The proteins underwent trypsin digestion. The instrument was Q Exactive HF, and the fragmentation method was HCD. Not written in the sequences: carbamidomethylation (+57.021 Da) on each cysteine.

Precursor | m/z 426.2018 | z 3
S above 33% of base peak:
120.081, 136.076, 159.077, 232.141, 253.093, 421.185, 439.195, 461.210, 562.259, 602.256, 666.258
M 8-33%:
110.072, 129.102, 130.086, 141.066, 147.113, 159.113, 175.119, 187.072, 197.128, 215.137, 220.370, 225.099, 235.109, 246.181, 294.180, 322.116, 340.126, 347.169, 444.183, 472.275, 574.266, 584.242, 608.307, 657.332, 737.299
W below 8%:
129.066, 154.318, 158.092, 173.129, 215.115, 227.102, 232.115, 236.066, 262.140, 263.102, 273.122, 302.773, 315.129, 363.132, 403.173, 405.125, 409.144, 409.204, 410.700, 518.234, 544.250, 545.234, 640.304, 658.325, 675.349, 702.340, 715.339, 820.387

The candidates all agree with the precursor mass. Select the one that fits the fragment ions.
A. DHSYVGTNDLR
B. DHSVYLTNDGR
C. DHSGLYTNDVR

The answer is DHSVYLTNDGR, option B. Matched ions (b and y): 5 for A, 11 for B and 3 for C.

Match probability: 99%
Identified fragments: y2 = 232.14, Imm-Y = 136.08, y4 = 461.21, y5 = 562.26, b4-H2O = 421.19, b2 = 253.09, b4 = 439.20, b5 = 602.26, b3 = 340.13, b3-H2O = 322.12, y4-NH3 = 444.18, y3 = 347.17, int(LT-H2O) = 197.13, a5 = 574.27, Imm-H = 110.07, y1 = 175.12, y6-H2O = 657.33, b5-H2O = 584.24, a2 = 225.10, int(LT) = 215.14, b6 = 715.34, y5-H2O = 544.25, y5-NH3 = 545.23, y1-NH3 = 158.09, y7-H2O++ = 410.70, y5-NH3++ = 273.12, y6 = 675.35, y7-H2O = 820.39, y2-NH3 = 215.12, y6-NH3 = 658.33